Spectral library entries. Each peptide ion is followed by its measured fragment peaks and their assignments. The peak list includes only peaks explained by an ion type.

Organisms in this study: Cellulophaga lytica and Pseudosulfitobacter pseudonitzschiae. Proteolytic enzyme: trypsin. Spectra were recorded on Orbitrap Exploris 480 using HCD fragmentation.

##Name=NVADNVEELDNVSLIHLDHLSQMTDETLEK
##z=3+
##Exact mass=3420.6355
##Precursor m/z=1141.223
129.102,14.0 y1-H2O+
186.124,100.0 a2+
199.181,11.0 internal-LI-CO
214.119,77.8 b2+
227.176,12.1 internal-LI
285.156,28.9 b3+
301.114,16.1 internal-ADN
329.146,8.1 internal-DNV
372.186,15.8 a4+
400.184,36.1 b4+
490.288,13.1 y4+
497.201,24.4 b5-NH3+
514.228,17.7 b5+
596.271,30.8 b6-NH3+
613.296,37.5 b6+
619.328,18.1 y5+
725.315,9.6 b7-NH3+
742.345,7.4 b7+
835.409,11.4 y7+
854.364,14.3 b8-NH3+
898.929,20.0 y15++
955.483,8.5 y16++
966.450,9.6 y8+
967.452,10.3 b9-NH3+
1055.531,31.7 y18++
1064.518,11.1 b19++
1094.516,7.3 y9+
1135.538,11.3 parent-NH3+++
1162.085,30.1 y20++
1181.538,15.3 y10+
1219.595,40.6 y21++
1267.128,7.6 y22-H2O++
1276.140,47.0 y22++
1294.606,9.0 y11+
1331.655,12.1 y23-H2O++
1340.664,43.9 y23++
1396.192,23.3 y24-H2O++
1405.188,85.8 y24++
1431.676,13.4 y12+
1454.722,19.4 y25++
1511.738,17.3 y26++
1569.263,16.9 y27++
1604.757,26.2 y28++
Confidence: near certain

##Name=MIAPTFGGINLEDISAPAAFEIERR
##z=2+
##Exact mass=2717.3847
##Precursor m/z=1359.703
175.119,41.1 y1+
217.137,11.8 a2+
331.219,53.6 y2+
573.353,22.8 y4+
680.376,37.9 y12++
775.373,15.6 b8+
858.958,10.4 y15++
888.464,19.7 b9+
1002.513,13.3 b10+
1029.528,15.9 y19++
1071.571,34.5 y9-NH3+
1088.586,22.2 y9+
1159.602,10.0 y10+
1193.614,22.1 y22-NH3++
1202.119,41.2 y22++
1229.622,28.4 y11-NH3+
1237.642,14.2 y23++
1238.145,27.7 y23++ 13C
1244.630,26.0 b12+
1246.648,19.4 y11+
1342.688,39.4 y12-NH3+
1350.699,27.6 parent-H2O++
1351.200,100.0 parent-NH3++
1456.747,14.4 y13-H2O+
1457.739,22.5 y13-NH3+
1472.725,10.0 b14+
1474.745,14.9 y13+
1716.882,22.7 y15+
1813.910,9.6 y16-NH3+
Confidence: near certain

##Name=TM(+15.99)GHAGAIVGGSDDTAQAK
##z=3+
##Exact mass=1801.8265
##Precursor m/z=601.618
110.072,42.6 immonium H
129.102,49.2 y1-H2O+
130.086,11.5 y1-NH3+
147.113,47.3 y1+
218.151,10.1 y2+
242.151,11.3 internal-GAI
321.638,10.6 b7++
378.181,8.7 b8++
514.204,11.6 b5+
518.300,18.9 y5+
524.745,10.1 y11++
633.321,27.2 y6+
642.264,86.8 b7+
727.356,19.5 a8+
737.340,9.1 b8-H2O+
748.346,25.3 y7+
755.350,96.1 b8+
820.360,29.0 b18-NH3++
835.391,19.2 y8+
854.425,20.0 b9+
892.410,31.6 y9+
949.420,100.0 y10+
968.470,13.8 b11+
1048.480,13.8 y11+
Confidence: near certain

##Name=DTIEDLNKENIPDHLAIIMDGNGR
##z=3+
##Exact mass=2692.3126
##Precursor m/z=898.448
110.071,22.9 immonium H
175.120,7.5 y1+
189.088,6.2 a2+
217.082,15.6 b2+
312.159,21.2 b3-H2O+
325.189,8.5 internal-NIP
330.167,5.4 b3+
350.148,10.8 internal-PDH
358.164,5.6 internal-IED
403.206,38.7 y4+
459.210,8.6 b4+
463.231,5.7 internal-IPDH
518.238,11.2 y5+
534.266,8.1 internal-PDHLA
574.236,11.5 b5+
598.815,28.0 y11++
647.352,5.7 internal-PDHLAI
649.273,33.5 y6+
695.859,8.0 y13-H2O++
696.344,7.7 y13-NH3++
704.854,36.5 y13++
761.406,9.5 y14++
762.355,39.4 y7+
809.405,7.9 y15-H2O++
817.889,31.6 b14++
874.435,35.6 b15++
875.440,51.4 y8+
882.943,9.1 y16++
892.453,27.7 parent-H2O+++
892.773,37.7 parent-NH3+++
909.948,33.1 b16++
946.476,100.0 y9+
966.495,14.7 b17++
1004.013,15.6 y18++
1058.507,8.4 b9+
1059.558,28.8 y10+
1118.055,22.2 y20++
1146.084,7.1 b20++
1172.553,14.8 b10+
1174.084,9.9 y21-NH3++
1182.581,25.9 y21++
1196.618,8.3 y11+
1268.619,7.0 b11-NH3+
1285.622,29.0 b11+
1408.702,29.5 y13+
1497.703,13.4 b13+
Confidence: near certain